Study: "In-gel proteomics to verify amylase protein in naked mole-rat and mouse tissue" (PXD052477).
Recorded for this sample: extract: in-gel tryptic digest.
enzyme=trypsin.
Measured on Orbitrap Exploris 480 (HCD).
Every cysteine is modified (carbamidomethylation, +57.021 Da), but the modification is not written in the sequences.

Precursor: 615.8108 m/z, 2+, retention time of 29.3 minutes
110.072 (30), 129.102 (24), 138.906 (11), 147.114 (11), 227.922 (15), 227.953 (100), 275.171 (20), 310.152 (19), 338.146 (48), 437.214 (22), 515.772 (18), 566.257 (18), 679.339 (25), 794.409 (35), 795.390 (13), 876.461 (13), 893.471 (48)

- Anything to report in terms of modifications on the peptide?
  Yes - acetylation on the N-terminus.

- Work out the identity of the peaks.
  147.114 y1, 275.171 y3, 794.409 y7, 893.471 y8, 515.772 y9²⁺, 338.146 b3, 437.214 b4, 566.257 b5, 679.339 b6, 129.102 y1-H2O, 310.152 a3, 110.072 Imm-H

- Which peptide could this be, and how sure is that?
    (+42.01)-ASHVELYNGAK - 99%

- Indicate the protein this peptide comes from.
  aldose reductase (AKR1B1, A0A0P6JIV5, Heterocephalus glaber), residues 2 to 12; it is shared, with other genes numbering 2.

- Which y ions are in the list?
  y1, y3, y7, y8 and y9.